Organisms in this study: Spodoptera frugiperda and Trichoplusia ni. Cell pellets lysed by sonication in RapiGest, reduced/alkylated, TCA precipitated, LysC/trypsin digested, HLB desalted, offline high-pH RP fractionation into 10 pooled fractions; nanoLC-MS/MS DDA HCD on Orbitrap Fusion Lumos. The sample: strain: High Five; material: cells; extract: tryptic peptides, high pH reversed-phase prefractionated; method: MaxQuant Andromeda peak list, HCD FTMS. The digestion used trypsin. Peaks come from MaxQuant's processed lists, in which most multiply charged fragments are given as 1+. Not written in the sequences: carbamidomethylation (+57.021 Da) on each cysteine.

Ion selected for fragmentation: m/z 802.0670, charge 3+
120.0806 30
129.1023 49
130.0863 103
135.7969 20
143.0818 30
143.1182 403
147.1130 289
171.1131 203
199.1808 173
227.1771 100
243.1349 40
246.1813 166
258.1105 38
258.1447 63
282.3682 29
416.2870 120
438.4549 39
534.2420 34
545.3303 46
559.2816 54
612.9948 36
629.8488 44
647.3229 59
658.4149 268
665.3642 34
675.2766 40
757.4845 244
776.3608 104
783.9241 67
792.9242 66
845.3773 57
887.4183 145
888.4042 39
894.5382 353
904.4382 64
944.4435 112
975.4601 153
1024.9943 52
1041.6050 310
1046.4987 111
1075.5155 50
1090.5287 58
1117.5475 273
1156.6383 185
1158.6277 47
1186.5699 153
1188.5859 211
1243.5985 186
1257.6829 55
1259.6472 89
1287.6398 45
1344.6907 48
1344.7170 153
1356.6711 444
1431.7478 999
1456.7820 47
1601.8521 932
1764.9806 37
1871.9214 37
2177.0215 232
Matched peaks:
Imm-F 120.08
y1-H2O 129.10
y1-NH3 130.09
y1 147.11
a2 199.18
b2 227.18
y2-H2O 258.14
y4 534.24
b9^2 559.28
y5 647.32
y6 776.36
y7 904.44
y8 975.46
y18^2 1024.99
y9 1046.50
b9 1117.55
b10 1188.59
b11 1287.64
Leading candidate: LLEFEAREEAVAAAQELEEEK
Reliability: high, 99%
Modifications: none
Molecular formula: C104H166N26O39
Theoretical neutral mass: 2403.1805 Da
Precursor mass error: -0.6 ppm
Share of listed intensity explained: 23%
Backbone bonds with an ion: 12 of 20
Protein's organism: Trichoplusia ni
Measured neutral mass: 2403.179 Da
Order not fixed by the main ion series: F4-E9